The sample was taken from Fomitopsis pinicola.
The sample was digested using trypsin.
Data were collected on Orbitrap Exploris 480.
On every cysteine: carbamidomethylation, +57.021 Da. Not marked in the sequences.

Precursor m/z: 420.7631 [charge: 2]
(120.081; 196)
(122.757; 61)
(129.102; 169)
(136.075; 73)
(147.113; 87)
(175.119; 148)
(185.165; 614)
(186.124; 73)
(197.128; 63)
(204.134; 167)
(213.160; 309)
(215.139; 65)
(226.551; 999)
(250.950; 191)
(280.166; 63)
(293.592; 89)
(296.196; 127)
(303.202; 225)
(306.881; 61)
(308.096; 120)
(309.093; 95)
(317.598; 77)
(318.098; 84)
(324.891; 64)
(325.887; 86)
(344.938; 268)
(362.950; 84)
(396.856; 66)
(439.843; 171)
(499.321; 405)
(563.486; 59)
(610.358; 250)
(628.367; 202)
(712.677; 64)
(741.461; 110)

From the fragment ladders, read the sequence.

From precursor m/z 420.7631 and charge 2+, the neutral mass comes to 839.512 Da.

Start at 19.018 (water plus a proton) and follow the y series from the C-terminus:
y1 147.113: +128.095 = K
y2 204.134: +57.021 = G
y3 303.202: +99.068 = V
y5 499.321: +196.119 = a gap, perhaps P + V
y6 628.367: +129.046 = E
y7 741.461: +113.094 = L/I
End of the y ladder to MH+: 99.06 = V

Partial sequence: VLE{196.119}VGK. L is written for L/I.

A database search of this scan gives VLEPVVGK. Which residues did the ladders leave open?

196.119 = PV (calculated 196.121)
Calculated mass 839.512 Da; observed 839.512 Da.

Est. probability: 0.99
Annotated peaks:
129.102,y_1-H2O
147.113,y_1
185.165,a_2
186.124,y_2-H2O
204.134,y_2
213.160,b_2
296.196,PVV internal
303.202,y_3
499.321,y_5
610.358,y_6-H2O
628.367,y_6
741.461,y_7